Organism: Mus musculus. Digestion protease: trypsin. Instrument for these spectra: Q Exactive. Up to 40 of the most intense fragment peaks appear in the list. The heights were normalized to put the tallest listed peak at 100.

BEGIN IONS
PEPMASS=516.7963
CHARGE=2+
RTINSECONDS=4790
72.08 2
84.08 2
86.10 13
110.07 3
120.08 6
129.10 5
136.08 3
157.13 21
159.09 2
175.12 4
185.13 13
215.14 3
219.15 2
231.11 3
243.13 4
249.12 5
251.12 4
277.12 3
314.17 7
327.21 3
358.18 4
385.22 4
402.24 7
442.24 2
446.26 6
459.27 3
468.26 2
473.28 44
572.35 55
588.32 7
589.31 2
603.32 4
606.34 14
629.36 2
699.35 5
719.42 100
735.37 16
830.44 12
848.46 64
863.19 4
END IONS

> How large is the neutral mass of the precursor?
1031.578 Da = 2 × (m/z − 1.00728).

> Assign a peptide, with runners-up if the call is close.
- ALEFVARNL, 99%

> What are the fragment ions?
402.24  y(3)
473.28  y(4)
572.35  y(5)
719.42  y(6)
848.46  y(7)
185.13  b(2)
314.17  b(3)
385.22  y(3)-NH3
830.44  y(7)-H2O
442.24  b(8)-H2O++
157.13  a(2)
215.14  int(LE-CO)
243.13  int(LE)
249.12  int(EF-CO)
277.12  int(EF)
72.08  Imm-V
86.10  Imm-L/I
120.08  Imm-F